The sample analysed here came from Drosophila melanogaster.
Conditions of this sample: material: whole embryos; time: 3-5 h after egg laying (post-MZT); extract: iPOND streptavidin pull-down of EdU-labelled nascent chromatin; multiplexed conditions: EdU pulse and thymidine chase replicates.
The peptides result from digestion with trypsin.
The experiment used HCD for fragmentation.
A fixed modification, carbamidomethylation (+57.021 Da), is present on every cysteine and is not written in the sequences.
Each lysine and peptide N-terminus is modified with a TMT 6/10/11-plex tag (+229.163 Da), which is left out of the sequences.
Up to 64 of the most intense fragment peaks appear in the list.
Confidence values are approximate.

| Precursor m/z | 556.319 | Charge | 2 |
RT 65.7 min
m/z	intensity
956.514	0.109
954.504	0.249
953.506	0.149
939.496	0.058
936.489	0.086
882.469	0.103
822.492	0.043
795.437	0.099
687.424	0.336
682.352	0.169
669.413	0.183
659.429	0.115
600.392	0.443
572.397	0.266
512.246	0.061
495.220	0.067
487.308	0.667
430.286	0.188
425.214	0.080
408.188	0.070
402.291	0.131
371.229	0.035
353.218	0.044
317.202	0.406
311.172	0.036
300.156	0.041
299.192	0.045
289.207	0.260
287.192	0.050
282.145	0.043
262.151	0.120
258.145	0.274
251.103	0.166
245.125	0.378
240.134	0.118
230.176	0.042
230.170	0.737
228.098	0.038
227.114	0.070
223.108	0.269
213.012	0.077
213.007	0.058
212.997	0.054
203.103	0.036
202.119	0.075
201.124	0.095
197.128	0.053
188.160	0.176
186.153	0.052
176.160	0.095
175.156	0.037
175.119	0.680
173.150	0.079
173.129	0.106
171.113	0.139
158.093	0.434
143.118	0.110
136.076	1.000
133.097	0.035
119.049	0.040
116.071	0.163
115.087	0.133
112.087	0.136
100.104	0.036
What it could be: {"SIGLSYSR": "99%"}
PTMs: only the fixed ones | Molecular formula: C46[13C]4H83N12[15N]O15 | Matched intensity: 78% | Bonds covered: 7 of 7 | Protein match: Probable 26S proteasome non-ATPase regulatory subunit 3 (Rpn3, P25161) | Location: 370-377 | Taxon: Drosophila melanogaster | Observed mass: 1110.623 Da
Ions assigned: 175.119 (y1); 262.151 (y2); 425.214 (y3); 512.246 (y4); 682.352 (y6); 795.437 (y7); 317.202 (b1); 430.286 (b2); 487.308 (b3); 600.392 (b4); 687.424 (b5); 158.093 (y1-NH3); 245.125 (y2-NH3); 408.188 (y3-NH3); 495.220 (y4-NH3); 669.413 (b5-H2O); 289.207 (a1); 402.291 (a2); 572.397 (a4); 659.429 (a5); 143.118 (internal IG-CO); 171.113 (internal IG); 173.129 (internal LS-CO); 201.124 (internal LS); 223.108 (internal SY-CO); 240.134 (internal GLS-H2O); 251.103 (internal SY); 258.145 (internal GLS); 371.229 (internal IGLS); 112.087 (imm. R-NH3); 136.076 (imm. Y); 230.170 (whole tag)